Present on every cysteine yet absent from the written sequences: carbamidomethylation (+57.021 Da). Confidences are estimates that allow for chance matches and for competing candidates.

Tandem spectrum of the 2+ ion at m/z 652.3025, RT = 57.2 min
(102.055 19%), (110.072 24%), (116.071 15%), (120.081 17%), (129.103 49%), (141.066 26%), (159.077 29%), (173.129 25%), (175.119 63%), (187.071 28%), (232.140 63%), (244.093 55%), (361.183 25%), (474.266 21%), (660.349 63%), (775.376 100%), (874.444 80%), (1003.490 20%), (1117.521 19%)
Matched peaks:
ion	m/z
y1 +R	175.119
y2 +G	232.140
y3 +E	361.183
y4 +I	474.266
y5 +W	660.349
y6 +D	775.376
y7 +V	874.444
y8 +E	1003.490
y9 +N	1117.521
b2 +GE	187.071
a2	159.077
EN internal	244.093
immonium E	102.055
Putative IDs:
- GENEVDWIEGR, 99%
Modifications: none | Theoretical neutral mass: 1302.5840 Da | Share of listed intensity explained: 79% | Bonds covered: 9 of 10 | Observed mass: 1302.590 Da | Residues whose order the peaks leave open: G1-E2

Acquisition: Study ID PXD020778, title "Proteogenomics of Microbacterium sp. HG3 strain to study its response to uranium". Taxonomy: Microbacterium sp. Sample conditions: strain: HG3. Protein cleavage by trypsin. Which instrument? Q Exactive HF.